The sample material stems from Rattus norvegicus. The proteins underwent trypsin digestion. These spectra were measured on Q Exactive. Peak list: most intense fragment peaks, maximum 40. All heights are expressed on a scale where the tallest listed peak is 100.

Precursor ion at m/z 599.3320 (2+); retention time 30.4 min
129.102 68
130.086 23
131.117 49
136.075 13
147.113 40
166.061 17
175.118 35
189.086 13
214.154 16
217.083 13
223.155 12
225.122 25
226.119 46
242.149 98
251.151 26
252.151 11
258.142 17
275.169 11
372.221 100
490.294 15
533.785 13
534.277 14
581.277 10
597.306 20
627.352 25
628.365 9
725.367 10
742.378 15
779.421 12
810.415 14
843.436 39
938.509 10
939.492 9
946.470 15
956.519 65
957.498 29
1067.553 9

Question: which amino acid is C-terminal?
K (lysine).

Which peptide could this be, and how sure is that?
IQLTDHTNKK
Certainty: near certain, 99%

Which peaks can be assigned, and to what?
129.102 = y1-H2O, 130.086 = y1-NH3, 147.113 = y1, 189.086 = int(TD-CO), 214.154 = a2, 217.083 = int(TD), 225.122 = b2-NH3, 242.149 = b2, 372.221 = y3-NH3, 490.294 = y4, 533.785 = y9-H2O²⁺, 534.277 = y9-NH3²⁺, 627.352 = y5, 725.367 = y6-NH3, 742.378 = y6, 843.436 = y7, 938.509 = y8-H2O, 939.492 = y8-NH3, 956.519 = y8, 1067.553 = y9-NH3

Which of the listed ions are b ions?
b2.